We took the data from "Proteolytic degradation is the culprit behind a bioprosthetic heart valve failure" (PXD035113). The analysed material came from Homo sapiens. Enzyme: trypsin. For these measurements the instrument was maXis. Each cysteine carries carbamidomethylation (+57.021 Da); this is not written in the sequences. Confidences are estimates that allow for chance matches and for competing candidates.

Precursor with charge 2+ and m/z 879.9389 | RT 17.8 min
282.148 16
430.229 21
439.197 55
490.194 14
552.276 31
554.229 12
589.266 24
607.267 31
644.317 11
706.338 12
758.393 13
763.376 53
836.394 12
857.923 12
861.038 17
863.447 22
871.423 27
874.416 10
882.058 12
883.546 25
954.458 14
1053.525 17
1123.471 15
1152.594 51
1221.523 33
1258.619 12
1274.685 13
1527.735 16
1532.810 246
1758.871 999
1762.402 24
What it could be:
  [Gln->pyro-Glu]-QDPPSVVVTSHQAPGEK 0.90
PTMs: cyclisation to pyroglutamate on the N-terminus
Chemical formula: C76H119N21O27
Bond coverage: 6 of 16
Taxon: Homo sapiens
Precursor neutral mass: 1757.863 Da
Residues the ladder does not order: Q1-D2, P3-V6, T9-Q12, P14-K17
Interpreted peaks:
282.148 16 ?
430.229 21 y4
439.197 55 ?
490.194 14 b5-H2O
552.276 31 ?
554.229 12 ?
589.266 24 b6-H2O
607.267 31 b6
644.317 11 ?
706.338 12 b7
758.393 13 y15-NH3++
763.376 53 ?
836.394 12 y8-NH3
857.923 12 ?
861.038 17 ?
863.447 22 ?
871.423 27 parent-NH3++
874.416 10 ?
882.058 12 ?
883.546 25 ?
954.458 14 y9
1053.525 17 y10
1123.471 15 ?
1152.594 51 y11
1221.523 33 ?
1258.619 12 b12
1274.685 13 ?
1527.735 16 ?
1532.810 246 y15
1758.871 999 ?
1762.402 24 ?